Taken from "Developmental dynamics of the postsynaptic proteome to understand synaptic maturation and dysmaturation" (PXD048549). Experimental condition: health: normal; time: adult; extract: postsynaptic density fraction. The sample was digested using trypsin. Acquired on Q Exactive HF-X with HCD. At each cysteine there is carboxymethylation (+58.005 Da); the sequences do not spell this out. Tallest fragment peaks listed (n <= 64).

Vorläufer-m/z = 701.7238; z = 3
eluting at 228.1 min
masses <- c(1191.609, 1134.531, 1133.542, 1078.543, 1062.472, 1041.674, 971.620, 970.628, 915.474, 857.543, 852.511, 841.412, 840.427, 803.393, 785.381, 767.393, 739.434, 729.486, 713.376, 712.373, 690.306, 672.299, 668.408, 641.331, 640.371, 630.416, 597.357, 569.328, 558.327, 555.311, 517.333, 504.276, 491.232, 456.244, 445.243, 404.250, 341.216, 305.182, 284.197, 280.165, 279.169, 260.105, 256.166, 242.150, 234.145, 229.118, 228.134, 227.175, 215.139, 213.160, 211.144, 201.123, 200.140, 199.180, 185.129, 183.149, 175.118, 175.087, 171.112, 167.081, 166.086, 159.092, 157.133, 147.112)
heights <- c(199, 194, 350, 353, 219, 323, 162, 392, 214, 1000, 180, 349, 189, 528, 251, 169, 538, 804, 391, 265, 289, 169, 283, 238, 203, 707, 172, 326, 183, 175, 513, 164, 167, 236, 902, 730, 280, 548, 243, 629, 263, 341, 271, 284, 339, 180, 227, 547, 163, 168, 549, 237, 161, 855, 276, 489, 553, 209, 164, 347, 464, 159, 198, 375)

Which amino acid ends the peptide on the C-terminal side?
K = lysine.

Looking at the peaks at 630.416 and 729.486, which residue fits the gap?
For a gap of 99.070, the match is valine (V), with residue mass 99.068.

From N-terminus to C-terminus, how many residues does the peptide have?
Length: 20 residues.

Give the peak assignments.
y1 +K 147.112, y2 +S 234.145, y3 +A 305.182, y4 +V 404.250, y5 +I 517.333, y6 +L 630.416, y7 +V 729.486, y8 +Q 857.543, y9 +I 970.628, y10 +A 1041.674, b2 +IL 227.175, b3 +G 284.197, b7 690.306, b8 +L 803.393, b11 +MQA 1133.542, b7-H2O 672.299, b8-H2O 785.381, a2 199.180, int(AI-CO) 157.133, int(LG) 171.112, int(AI) 185.129, int(QV-CO) 200.140, int(VL) 213.160, int(QV) 228.134, int(IQ) 242.150, int(MQ) 260.105, int(IQV) 341.216

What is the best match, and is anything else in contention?
ILGSCTGLMQAIQVLIVASK
How sure: confident, 99%

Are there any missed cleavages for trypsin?
It has none.

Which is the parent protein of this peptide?
Huntingtin-interacting protein 1 (HIP1, U3CJZ5, Callithrix jacchus), residues 823 to 842.